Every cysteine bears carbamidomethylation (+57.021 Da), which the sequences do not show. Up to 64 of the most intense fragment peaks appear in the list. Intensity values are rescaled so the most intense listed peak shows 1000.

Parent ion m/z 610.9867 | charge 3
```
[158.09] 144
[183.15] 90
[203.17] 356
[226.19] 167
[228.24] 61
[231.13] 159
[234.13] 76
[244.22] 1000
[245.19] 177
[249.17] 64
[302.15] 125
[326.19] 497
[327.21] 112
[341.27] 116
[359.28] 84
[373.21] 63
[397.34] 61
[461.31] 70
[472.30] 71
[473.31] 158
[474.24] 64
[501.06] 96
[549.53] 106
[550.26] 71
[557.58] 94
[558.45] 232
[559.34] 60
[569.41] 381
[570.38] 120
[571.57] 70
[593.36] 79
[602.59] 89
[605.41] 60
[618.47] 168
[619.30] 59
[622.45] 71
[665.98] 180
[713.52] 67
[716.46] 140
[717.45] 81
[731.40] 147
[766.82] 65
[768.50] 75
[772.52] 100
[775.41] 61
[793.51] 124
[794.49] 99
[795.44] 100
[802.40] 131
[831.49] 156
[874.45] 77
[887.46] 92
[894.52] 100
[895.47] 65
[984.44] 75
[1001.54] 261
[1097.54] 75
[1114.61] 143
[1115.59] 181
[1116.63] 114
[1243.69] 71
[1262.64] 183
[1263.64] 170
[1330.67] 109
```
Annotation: 226.19 is y2-H2O | 244.22 is y2 | 341.27 is b3 | 359.28 is y3 | 472.30 is y4 | 501.06 is b9++ | 549.53 is b10-H2O++ | 558.45 is b10++ | 569.41 is y5 | 570.38 is y5 isotope | 713.52 is b6 | 716.46 is y6 | 717.45 is y6 isotope | 795.44 is y14++ | 831.49 is y7 | 1097.54 is b10-H2O | 1115.59 is b10 | 1116.63 is b10 isotope | 1262.64 is b11 | 1263.64 is b11 isotope
Likeliest peptide: KIVKDETGEDFPLDPK
ID confidence: near certain
Modifications: none; Monoisotopic mass: 1829.9411 Da; Explained intensity: 42%; Bond coverage: 9 of 15; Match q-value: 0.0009; Stretches of unproven order: K1-I2, K4-E6, T7-E9, P15-K16

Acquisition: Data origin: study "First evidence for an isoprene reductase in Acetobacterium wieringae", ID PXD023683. Sample conditions: organism: enrichment culture (Acetobacterium wieringae and Comamonas sp.); material: cells; medium: H2/bicarbonate minimal medium; treatment: isoprene; time: 10 days. The peptides come from proteins digested with trypsin. The spectra come from Orbitrap Fusion Lumos, and fragmentation was by HCD. Fragment m/z values are accurate only to about 0.5.